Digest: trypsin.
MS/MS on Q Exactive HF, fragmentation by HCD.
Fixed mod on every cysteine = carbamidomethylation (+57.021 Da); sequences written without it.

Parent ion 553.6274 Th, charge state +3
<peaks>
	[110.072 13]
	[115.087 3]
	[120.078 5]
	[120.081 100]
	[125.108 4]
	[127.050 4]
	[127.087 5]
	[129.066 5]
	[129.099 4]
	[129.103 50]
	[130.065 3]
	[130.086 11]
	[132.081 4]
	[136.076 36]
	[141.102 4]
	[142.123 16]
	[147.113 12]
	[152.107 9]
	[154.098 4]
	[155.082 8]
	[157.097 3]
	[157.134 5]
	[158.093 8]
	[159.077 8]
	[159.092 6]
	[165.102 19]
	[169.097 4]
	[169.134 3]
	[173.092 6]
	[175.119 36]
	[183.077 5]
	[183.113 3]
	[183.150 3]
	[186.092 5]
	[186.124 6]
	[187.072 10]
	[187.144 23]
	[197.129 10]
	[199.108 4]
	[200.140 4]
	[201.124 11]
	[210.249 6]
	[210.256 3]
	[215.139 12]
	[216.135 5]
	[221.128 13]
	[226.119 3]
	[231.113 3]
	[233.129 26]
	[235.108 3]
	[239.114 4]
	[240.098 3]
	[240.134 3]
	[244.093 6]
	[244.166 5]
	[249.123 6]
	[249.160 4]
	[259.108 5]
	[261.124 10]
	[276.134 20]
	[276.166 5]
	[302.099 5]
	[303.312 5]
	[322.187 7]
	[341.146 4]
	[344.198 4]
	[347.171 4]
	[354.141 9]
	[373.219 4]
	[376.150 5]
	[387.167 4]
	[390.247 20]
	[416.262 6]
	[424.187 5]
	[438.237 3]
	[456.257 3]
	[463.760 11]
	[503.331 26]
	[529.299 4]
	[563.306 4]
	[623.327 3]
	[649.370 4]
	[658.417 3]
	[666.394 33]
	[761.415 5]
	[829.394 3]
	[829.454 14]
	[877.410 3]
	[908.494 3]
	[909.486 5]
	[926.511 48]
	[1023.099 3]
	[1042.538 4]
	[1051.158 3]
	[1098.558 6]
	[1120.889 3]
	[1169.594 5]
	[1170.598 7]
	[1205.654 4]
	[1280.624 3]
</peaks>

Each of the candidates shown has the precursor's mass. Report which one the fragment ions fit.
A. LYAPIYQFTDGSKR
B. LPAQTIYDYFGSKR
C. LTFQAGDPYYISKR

C = LTFQAGDPYYISKR. Matching the b and y ions to the spectrum gives 2 for A, 2 for B and 10 for C.

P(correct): 99%
Fragment ions: imm. F at 120.081; int. AG at 129.066; imm. Y at 136.076; y1-NH3 at 158.093; y1 at 175.119; int. IS-H2O at 183.113; a2 at 187.144; b2-H2O at 197.129; int. IS at 201.124; b2 at 215.139; int. SK at 216.135; int. TF-CO at 221.128; int. TF-H2O at 231.113; int. PY-CO at 233.129; int. AGD at 244.093; int. TF at 249.123; int. PY at 261.124; int. FQ at 276.134; int. AGDP at 341.146; b3-H2O at 344.198; int. FQA at 347.171; y3-NH3 at 373.219; int. DPY at 376.150; y3 at 390.247; int. PYY at 424.187; y7²⁺ at 463.760; y4 at 503.331; y5-NH3 at 649.370; y5 at 666.394; y6 at 829.454; y7-H2O at 908.494; y7-NH3 at 909.486; y7 at 926.511; y9 at 1098.558; y10 at 1169.594; y11-NH3 at 1280.624